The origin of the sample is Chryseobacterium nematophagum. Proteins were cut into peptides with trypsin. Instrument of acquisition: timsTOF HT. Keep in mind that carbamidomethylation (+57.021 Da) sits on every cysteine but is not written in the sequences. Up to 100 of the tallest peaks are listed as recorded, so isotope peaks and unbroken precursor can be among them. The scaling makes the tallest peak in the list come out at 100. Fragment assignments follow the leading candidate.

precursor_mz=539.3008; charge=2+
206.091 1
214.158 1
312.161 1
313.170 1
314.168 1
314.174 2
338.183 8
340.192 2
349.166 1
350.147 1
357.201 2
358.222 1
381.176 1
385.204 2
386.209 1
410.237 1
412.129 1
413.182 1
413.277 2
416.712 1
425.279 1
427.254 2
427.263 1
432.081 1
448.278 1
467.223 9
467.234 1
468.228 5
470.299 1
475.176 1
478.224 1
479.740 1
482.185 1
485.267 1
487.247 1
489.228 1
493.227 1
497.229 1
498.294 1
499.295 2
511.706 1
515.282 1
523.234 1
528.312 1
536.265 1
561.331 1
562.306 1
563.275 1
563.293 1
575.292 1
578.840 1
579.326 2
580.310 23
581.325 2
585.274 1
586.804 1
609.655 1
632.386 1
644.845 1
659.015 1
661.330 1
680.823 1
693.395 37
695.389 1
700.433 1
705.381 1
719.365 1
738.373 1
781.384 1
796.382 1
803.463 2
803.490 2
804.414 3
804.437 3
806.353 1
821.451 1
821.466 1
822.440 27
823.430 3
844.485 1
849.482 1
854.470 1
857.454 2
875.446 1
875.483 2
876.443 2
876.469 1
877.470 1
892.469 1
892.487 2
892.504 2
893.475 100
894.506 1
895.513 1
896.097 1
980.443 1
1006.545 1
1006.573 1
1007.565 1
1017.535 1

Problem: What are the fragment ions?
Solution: 893.475 -> y7 | 693.395 -> y5 | 822.440 -> y6 | 580.310 -> y4 | 467.223 -> y3 | 338.183 -> y2 | 468.228 -> y3 13C | 427.254 -> int(IAQ[Deamidated]L) | 385.204 -> b4 | 314.174 -> int(IAQ[Deamidated]) | 876.443 -> y7-NH3 | 563.275 -> y4-NH3 | 1006.545 -> y8 | 498.294 -> b5 | 470.299 -> a5

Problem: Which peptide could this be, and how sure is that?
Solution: AIAQ[Deamidated]LLQ[Deamidated]YR
Est. probability: 0.99

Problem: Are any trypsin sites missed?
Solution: None were missed.

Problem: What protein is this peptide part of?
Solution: Uncharacterized protein (D1631_16720, A0A3M7TK05), residues 334 to 342; it is shared, with other genes numbering 1.